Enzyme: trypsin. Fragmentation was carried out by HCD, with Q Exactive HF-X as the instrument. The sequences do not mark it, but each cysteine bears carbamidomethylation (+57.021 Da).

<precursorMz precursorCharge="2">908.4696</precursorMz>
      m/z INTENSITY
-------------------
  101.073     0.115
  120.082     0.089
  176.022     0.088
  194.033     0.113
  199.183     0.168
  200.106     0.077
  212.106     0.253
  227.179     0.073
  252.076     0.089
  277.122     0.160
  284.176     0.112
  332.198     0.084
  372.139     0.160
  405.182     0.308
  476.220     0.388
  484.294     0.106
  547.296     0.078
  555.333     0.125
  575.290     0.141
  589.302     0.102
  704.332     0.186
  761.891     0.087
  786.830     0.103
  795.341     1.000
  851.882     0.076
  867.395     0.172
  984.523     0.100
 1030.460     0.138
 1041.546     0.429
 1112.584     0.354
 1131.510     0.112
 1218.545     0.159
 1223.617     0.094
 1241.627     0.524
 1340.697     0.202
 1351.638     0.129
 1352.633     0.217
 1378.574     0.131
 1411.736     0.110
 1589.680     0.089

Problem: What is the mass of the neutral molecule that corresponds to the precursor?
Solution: 1814.925 Da = 2 × (m/z − 1.00728).

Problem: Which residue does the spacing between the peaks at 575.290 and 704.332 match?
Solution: The observed gap, 129.042, agrees with the residue mass of glutamate (E), 129.043.

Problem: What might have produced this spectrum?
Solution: FEQAVEAGSENVASLHK
Assignment confidence: 90%

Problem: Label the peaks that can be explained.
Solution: [(101.073, "immonium Q"), (120.082, "immonium F"), (200.106, "int. QA"), (277.122, "b2"), (284.176, "y2"), (405.182, "b3"), (476.220, "b4"), (484.294, "y4"), (547.296, "a5"), (555.333, "y5"), (575.290, "b5"), (704.332, "b6"), (761.891, "y15-NH3 2+"), (984.523, "y9"), (1030.460, "b10-H2O"), (1041.546, "y10"), (1112.584, "y11"), (1223.617, "y12-H2O"), (1241.627, "y12"), (1340.697, "y13"), (1411.736, "y14")]
Likely also present: ILPNCSTYYDEQGQK (2+), giving b2 227.179, y3 332.198, y5 589.302, y7 867.395, y9 1131.510, y10 1218.545, y11 1378.574, y13 1589.680